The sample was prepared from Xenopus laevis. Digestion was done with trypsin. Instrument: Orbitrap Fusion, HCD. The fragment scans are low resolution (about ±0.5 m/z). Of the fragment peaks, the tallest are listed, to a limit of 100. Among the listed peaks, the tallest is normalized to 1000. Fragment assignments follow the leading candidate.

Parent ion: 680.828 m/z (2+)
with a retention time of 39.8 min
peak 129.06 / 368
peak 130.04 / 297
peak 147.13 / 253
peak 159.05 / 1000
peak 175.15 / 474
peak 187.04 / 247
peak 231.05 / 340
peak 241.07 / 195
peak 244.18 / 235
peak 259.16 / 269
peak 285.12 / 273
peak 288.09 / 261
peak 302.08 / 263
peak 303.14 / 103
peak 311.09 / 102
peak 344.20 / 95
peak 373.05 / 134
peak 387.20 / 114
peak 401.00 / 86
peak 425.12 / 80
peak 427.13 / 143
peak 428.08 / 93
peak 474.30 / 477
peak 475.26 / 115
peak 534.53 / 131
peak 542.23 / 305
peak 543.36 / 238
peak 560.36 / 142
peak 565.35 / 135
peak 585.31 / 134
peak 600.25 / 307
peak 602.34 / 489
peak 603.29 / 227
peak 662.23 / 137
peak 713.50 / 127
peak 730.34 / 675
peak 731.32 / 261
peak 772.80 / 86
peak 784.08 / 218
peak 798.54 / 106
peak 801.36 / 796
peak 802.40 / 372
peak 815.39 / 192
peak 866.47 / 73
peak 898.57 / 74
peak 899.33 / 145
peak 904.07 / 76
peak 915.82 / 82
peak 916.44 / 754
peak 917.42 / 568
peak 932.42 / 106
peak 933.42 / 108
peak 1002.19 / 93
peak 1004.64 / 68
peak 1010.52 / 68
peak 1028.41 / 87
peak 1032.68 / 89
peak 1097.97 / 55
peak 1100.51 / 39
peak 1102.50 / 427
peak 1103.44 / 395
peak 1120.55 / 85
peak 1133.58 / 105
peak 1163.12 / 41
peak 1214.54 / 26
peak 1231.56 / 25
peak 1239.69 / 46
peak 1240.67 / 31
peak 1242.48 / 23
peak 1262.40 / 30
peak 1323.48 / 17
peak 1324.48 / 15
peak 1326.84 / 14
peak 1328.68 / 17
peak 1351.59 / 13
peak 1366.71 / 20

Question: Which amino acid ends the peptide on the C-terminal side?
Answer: Arginine [R].

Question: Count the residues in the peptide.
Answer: The peptide is 11 residues long.

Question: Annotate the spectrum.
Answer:
175.15	y1 +R
288.09	y2 +I
387.20	y3 +V
474.30	y4 +S
602.34	y5 +Q
730.34	y6 +Q
801.36	y7 +A
916.44	y8 +D
1102.50	y9 +W
1231.56	y10 +E
259.16	b2 +EE
585.31	y5-NH3
898.57	y8-H2O
899.33	y8-NH3
1214.54	y10-NH3
241.07	b2-H2O
427.13	b3-H2O
542.23	b4-H2O
231.05	a2
159.05	Imm-W
475.26	y4 isotope
603.29	y5 isotope
731.32	y6 isotope
802.40	y7 isotope
917.42	y8 isotope

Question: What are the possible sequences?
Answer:
  EEWDAQQSVIR: high

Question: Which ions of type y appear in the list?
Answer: y1, y2, y3, y4, y5, y6, y7, y8, y9 and y10.

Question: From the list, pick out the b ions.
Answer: b2.